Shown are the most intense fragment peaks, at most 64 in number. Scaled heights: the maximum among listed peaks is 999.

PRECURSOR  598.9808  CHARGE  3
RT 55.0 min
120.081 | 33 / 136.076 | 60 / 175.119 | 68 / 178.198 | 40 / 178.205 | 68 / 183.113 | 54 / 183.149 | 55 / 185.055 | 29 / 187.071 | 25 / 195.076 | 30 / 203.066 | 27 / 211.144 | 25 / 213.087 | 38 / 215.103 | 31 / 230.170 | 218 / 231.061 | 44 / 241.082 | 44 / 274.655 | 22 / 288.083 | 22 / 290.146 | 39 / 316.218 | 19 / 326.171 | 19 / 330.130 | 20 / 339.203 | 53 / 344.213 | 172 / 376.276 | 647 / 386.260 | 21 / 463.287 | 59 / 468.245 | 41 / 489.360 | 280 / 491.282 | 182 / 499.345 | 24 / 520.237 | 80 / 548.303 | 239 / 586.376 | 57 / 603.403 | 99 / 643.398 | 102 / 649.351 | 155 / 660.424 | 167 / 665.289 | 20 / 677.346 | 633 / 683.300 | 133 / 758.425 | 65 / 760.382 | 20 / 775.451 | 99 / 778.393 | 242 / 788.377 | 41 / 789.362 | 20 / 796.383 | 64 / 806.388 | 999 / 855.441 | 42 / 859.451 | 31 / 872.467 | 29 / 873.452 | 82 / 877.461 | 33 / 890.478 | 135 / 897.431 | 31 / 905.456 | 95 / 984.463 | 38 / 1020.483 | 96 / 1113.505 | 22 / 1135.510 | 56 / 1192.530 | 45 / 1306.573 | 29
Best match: [+229.1629]-NFGEEVDDGNLK[+229.1629]
Match confidence: 99%
Modified residues: a TMT 6/10/11-plex tag on the N-terminus and a TMT 6/10/11-plex tag on K12
Chemical formula: C72[13C]8H125N17[15N]2O27
Cleavages seen: 11 of 11
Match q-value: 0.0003
Protein match: Polyadenylate-binding protein (Pabpc4, Q6PHQ9)
Location: 197-208
Interpreted peaks:
ion	m/z
b5	806.39
y1	376.28
b4	677.35
y2	489.36
a5	778.39
b3	548.30
whole tag	230.17
b2	491.28
b1	344.21
y4	660.42
a4	649.35
y6	890.48
y4-NH3	643.40
y3	603.40
y5	775.45
b7	1020.48
b6	905.46
y6-NH3	873.45
y5-NH3	758.43
a2	463.29
y3-NH3	586.38
b8	1135.51
b9	1192.53
internal DD	231.06
b5-H2O	788.38
a6	877.46
immonium F	120.08
internal VD	215.10
y6-H2O	872.47
b10	1306.57
internal DD-CO	203.07
internal GE	187.07
internal DDG	288.08
internal VDD	330.13
b5-NH3	789.36
a1	316.22

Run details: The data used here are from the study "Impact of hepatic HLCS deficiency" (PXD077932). The biological material was derived from Mus musculus. Conditions of this sample: run type: fraction series; material: liver; genotype: Hlcs floxed; time: 24 h fasted; tmt mix: eGFP-injected control and iCre-injected Hlcs liver knockout; fraction: 18. The digestion used trypsin. The mass spectrometer used was Orbitrap Fusion Lumos, with HCD as the fragmentation method.